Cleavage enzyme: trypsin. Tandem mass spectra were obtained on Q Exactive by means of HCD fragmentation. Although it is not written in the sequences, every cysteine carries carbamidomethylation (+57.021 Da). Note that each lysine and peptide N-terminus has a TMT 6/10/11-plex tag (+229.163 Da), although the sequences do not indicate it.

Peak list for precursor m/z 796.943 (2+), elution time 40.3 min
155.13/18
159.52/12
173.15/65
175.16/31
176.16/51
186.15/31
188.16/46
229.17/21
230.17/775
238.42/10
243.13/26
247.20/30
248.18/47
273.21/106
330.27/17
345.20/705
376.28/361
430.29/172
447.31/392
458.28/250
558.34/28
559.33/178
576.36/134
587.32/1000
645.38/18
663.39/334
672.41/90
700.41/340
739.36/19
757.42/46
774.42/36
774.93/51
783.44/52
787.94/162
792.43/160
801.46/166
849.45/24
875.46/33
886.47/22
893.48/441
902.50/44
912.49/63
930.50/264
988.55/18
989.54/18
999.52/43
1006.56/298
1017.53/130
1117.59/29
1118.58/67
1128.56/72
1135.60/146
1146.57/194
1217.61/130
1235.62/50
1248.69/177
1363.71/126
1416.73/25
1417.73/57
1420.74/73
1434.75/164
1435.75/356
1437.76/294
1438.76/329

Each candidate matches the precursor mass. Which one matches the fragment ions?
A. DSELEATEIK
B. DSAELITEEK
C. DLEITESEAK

C, DLEITESEAK. Matches among the b and y ions: 4 for A, 4 for B and 18 for C.

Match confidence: near certain
What each peak is: cleaved tag 230.17, internal LE 243.13, b1 345.20, y1 376.28, a2 430.29, y2 447.31, b2 458.28, y3-18 558.34, a3 559.33, y3 576.36, b3 587.32, y4-18 645.38, y4 663.39, a4 672.41, b4 700.41, y5-18 774.42, b5-18 783.44, precursor-18(2+) 787.94, y5 792.43, b5 801.46, y6-18 875.46, y6 893.48, a6 902.50, b6-18 912.49, b6 930.50, y7-18 988.55, y7-17 989.54, b7-18 999.52, y7 1006.56, b7 1017.53, y8-18 1117.59, y8-17 1118.58, b8-18 1128.56, y8 1135.60, b8 1146.57, b9 1217.61, y9 1248.69